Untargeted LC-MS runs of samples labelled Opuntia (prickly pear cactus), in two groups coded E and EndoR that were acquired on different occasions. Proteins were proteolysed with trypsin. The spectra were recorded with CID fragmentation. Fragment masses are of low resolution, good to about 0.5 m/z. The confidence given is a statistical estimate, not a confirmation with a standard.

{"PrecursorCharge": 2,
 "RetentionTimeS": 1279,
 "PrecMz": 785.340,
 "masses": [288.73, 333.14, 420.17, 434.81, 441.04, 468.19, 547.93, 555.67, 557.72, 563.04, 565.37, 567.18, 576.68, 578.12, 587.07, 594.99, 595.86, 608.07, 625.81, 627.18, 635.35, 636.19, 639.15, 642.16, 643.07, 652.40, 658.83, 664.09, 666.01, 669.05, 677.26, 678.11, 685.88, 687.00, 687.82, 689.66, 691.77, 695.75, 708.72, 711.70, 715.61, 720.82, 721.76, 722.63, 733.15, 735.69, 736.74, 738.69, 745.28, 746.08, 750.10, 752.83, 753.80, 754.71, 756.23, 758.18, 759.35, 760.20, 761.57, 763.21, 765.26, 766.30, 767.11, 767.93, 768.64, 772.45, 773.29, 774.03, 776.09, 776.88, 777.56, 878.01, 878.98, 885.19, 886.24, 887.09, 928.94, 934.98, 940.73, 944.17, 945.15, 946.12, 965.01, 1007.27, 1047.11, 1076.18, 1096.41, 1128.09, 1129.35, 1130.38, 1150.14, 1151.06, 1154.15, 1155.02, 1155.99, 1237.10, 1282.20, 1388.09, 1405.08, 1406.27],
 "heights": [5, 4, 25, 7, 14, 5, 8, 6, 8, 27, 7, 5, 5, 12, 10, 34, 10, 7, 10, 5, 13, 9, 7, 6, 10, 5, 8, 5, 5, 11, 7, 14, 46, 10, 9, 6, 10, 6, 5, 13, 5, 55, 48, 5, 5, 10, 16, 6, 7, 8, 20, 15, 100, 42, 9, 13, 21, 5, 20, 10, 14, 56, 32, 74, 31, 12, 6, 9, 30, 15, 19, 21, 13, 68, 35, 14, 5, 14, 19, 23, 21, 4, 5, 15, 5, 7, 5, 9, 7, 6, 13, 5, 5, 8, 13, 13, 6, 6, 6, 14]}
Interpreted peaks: 333.14 y3; 420.17 y4; 635.35 y6; 763.21 y7; 1007.27 y9; 677.26 y12(2+); 720.82 y13(2+); 563.04 b5; 1150.14 b10; 745.28 y7-H2O; 1406.27 b13-NH3; 664.09 a6; 776.09 p-H2O(2+); 1151.06 b10 M+1
Interpretation: [Acetyl]-SSAQM[Oxidation]EDQSQSSVK
Estimated confidence: very high, 99%
Other possibilities: nothing close
PTMs: acetylation on the N-terminus and oxidation on M5
Chemical formula: C60H100N18O29S
Monoisotopic mass: 1568.6624 Da
Share of listed intensity explained: 15%
Backbone bonds with an ion: 7 of 13
Neutral mass: 1568.665 Da